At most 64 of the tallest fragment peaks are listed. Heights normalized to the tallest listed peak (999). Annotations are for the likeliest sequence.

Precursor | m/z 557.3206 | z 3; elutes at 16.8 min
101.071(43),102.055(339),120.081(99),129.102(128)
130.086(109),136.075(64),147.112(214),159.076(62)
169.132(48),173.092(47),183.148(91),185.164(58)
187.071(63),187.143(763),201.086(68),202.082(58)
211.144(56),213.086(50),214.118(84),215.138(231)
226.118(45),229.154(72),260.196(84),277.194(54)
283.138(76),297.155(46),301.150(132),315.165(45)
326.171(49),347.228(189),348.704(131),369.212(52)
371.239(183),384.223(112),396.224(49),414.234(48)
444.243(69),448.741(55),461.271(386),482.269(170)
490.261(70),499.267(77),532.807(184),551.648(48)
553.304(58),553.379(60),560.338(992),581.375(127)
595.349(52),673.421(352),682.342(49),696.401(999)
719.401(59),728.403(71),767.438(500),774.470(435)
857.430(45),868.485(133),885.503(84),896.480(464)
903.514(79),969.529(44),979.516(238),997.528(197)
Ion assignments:
147.112	y1 +K
260.196	y2 +L
347.228	y3 +S
461.271	y4 +N
560.338	y5 +V
673.421	y6 +I
774.470	y7 +T
903.514	y8 +E
728.403	y13++
215.138	b2 +TI
371.239	b3 +R
581.375	b5 +PI
696.401	b6 +D
348.704	b6++
767.438	b7 +A
384.223	b7++
896.480	b8 +E
448.741	b8++
997.528	b9 +T
499.267	b9++
129.102	y1-H2O
130.086	y1-NH3
444.243	y4-NH3
885.503	y8-H2O
719.401	y13-H2O++
979.516	b9-H2O
490.261	b9-H2O++
187.143	a2
553.379	a5
868.485	a8
969.529	a9
551.648	parent-NH3+++
159.076	internal-DA-CO
173.092	internal-AE-CO
183.148	internal-PI-CO
187.071	internal-DA
201.086	internal-AE
202.082	internal-NS
211.144	internal-PI
214.118	internal-VN
283.138	internal-VNS-H2O
297.155	internal-NSL-H2O
301.150	internal-VNS
315.165	internal-NSL
326.171	internal-PID
414.234	internal-IVNS
482.269	internal-RPID
102.055	E immonium
Leading candidate: TIRPIDAETIVNSLK
Assignment confidence: 0.99
Modified residues: none; Elemental formula: C73H128N20O24; Theoretical neutral mass: 1668.9410 Da; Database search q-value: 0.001; Source protein: Pyruvate dehydrogenase E1 component subunit beta, mitochondrial (pdhB, Q86HX0); Observed mass: 1668.940 Da; Order taken from the database: T1-I2, P4-I5

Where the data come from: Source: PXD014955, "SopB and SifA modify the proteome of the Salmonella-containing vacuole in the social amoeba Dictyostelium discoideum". Species in the dataset: Dictyostelium discoideum and Salmonella enterica subsp. enterica serovar Typhimurium str. 14028S. Experimental condition: fraction: gel slice 7. The protease here was trypsin. Instrument: Q Exactive, HCD.